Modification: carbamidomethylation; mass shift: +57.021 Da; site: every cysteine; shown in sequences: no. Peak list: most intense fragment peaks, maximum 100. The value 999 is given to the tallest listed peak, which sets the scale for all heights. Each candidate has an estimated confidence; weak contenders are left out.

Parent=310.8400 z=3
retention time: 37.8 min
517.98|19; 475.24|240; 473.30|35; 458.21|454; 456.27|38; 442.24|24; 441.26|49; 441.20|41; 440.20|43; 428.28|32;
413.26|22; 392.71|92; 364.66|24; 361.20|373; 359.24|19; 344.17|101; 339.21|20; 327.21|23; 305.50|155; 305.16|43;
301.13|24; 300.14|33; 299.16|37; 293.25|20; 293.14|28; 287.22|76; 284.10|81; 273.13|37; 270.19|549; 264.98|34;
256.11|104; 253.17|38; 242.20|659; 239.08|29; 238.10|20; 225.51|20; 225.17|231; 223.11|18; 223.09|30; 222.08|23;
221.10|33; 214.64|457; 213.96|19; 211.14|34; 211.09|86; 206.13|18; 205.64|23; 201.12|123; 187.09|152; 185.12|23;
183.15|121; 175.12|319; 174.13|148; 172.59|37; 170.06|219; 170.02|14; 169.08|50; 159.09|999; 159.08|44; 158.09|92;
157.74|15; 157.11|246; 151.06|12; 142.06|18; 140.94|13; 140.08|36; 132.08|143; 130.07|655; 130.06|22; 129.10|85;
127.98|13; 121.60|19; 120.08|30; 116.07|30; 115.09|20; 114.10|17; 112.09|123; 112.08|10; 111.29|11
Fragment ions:
  112.09 immonium R-NH3
  157.11 y1-H2O
  158.09 y1-NH3
  159.09 immonium W
  172.59 y2-NH3(2+)
  175.12 y1
  242.20 a2
  253.17 b2-NH3
  270.19 b2
  273.13 internal WN-CO
  301.13 internal WN
  305.16 precursor-NH3(3+)
  344.17 y2-NH3
  361.20 y2
  428.28 a3
  456.27 b3
  458.21 y3-NH3
  475.24 y3
Proposed sequence: RIWNWR, 80%; another sequence or form, 20%

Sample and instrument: The sample is from Homo sapiens. Peptides were generated by digestion with trypsin. Acquired with HCD fragmentation.